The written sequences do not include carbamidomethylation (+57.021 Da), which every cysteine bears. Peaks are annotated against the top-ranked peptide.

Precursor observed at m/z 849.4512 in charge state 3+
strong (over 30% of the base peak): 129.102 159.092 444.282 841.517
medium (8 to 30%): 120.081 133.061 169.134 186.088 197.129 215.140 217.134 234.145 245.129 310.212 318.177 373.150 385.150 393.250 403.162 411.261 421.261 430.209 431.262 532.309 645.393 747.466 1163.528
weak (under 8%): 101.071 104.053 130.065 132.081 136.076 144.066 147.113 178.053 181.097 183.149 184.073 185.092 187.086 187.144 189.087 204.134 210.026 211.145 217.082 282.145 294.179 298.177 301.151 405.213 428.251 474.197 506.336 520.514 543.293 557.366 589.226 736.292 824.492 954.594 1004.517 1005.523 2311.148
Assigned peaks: 147.11 (y1 +K), 204.13 (y2 +G), 318.18 (y3 +N), 431.26 (y4 +I), 532.31 (y5 +T), 645.39 (y6 +L), 841.52 (y8 +PV), 421.26 (y8 2+), 954.59 (y9 +L), 217.08 (b2 +DT), 403.16 (b3 +W), 474.20 (b4 +A), 589.23 (b5 +D), 736.29 (b6 +F), 1163.53 (b10), 129.10 (y1-H2O), 301.15 (y3-NH3), 824.49 (y8-NH3), 385.15 (b3-H2O), 189.09 (a2), 169.13 (internal-PV-CO), 183.15 (internal-LP-CO), 186.09 (internal-GQ), 187.14 (internal-LT-CO), 197.13 (internal-PV), 211.15 (internal-LP), 215.14 (internal-LT), 217.13 (internal-PF-CO), 245.13 (internal-PF), 310.21 (internal-LPV), 373.15 (internal-WAD), 411.26 (internal-PVLT), 428.25 (internal-KPTT), 430.21 (internal-PFGQ), 543.29 (internal-PFGQL), 101.07 (Q immonium), 120.08 (F immonium), 159.09 (W immonium)
Best candidate: DTWADFKPTTPFGQLPVLTINGK
Match confidence: 0.99
Alternative assignments: none
PTMs: none; Bonds covered: 14 of 22; Measured neutral mass: 2545.332 Da; Residues the ladder does not order: D1-T2, K7-T10, P11-Q14, P16-V17

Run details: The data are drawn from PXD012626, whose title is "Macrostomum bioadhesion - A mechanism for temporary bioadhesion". Sample origin: Macrostomum lignano. Sample details: strain: DV1; material: tail tissue; extract: deglycosylated. Digest: trypsin. Fragmentation by HCD; spectra measured on Q Exactive.